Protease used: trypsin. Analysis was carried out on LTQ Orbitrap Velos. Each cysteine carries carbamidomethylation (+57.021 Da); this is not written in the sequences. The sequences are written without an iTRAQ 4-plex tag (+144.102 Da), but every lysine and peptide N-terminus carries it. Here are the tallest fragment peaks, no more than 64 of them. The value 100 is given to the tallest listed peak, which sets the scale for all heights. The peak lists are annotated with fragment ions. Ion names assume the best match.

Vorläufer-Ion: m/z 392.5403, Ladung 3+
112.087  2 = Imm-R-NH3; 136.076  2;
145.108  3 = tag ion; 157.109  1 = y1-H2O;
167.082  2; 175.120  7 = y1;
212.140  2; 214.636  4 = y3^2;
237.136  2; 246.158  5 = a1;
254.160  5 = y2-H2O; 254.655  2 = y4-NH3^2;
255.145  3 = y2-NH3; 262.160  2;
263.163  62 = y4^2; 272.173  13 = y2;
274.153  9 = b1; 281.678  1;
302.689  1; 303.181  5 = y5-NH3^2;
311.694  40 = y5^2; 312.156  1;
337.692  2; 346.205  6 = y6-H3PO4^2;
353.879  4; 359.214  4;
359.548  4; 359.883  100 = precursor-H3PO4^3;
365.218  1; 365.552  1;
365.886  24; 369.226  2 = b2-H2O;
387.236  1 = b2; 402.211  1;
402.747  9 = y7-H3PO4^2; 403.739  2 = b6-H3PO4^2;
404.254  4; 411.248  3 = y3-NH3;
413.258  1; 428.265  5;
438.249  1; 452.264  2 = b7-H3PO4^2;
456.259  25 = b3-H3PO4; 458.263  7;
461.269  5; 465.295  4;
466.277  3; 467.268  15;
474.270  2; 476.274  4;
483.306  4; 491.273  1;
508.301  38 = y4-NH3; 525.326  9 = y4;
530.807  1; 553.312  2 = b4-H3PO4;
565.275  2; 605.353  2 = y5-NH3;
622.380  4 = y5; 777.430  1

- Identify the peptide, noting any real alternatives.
  * ELS(+79.97)PPRPR, very strong, 99%

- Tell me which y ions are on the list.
  y1, y2, y3, y4 and y5.